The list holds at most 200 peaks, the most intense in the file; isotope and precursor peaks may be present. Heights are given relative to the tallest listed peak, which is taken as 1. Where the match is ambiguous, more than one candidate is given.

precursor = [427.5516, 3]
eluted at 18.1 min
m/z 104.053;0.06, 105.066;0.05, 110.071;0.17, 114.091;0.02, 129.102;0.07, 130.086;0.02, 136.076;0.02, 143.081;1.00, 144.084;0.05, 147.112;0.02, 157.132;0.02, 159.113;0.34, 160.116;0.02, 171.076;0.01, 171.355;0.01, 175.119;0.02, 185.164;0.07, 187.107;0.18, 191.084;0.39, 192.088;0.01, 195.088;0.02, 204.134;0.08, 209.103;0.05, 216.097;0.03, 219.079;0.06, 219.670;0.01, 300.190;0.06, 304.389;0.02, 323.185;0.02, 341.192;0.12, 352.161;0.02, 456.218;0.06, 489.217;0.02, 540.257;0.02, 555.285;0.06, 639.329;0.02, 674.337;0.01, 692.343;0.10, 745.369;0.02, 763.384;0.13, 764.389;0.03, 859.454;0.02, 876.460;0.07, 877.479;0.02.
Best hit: SMSVIAHVDHGK - near certain
Formula: C54H89N17O17S
Monoisotopic mass: 1279.6343 Da
Explained intensity: 51%
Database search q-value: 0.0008
Measured neutral mass: 1279.633 Da
Order not shown by the fragments: S1-M2, S3-V4
Interpreted peaks: imm(M) 104.053 | imm(H) 110.071 | y1-H2O 129.102 | y1-NH3 130.086 | y1 147.112 | y2-NH3 187.107 | a2 191.084 | a2 iso1 192.088 | int HG 195.088 | y2 204.134 | int AH 209.103 | b2 219.079 | int SVI 300.190 | y3 341.192 | int HVD 352.161 | y4 456.218 | int HVDH 489.217 | y5 555.285 | y6-H2O 674.337 | y6 692.343 | y7-H2O 745.369 | y7 763.384 | y7 iso1 764.389 | y8-NH3 859.454 | y8 876.460

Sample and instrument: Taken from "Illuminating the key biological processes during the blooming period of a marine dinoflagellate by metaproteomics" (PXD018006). Source organism: Prorocentrum donghaiense. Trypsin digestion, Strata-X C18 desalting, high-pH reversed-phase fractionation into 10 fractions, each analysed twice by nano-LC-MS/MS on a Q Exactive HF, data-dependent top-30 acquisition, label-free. Experimental condition: material: cells (field phytoplankton); setting: coastal sea, dinoflagellate bloom area; extract: tryptic peptides, high-pH reversed-phase fraction. Cleaved with trypsin. Acquisition details: instrument Q Exactive HF, fragmentation HCD.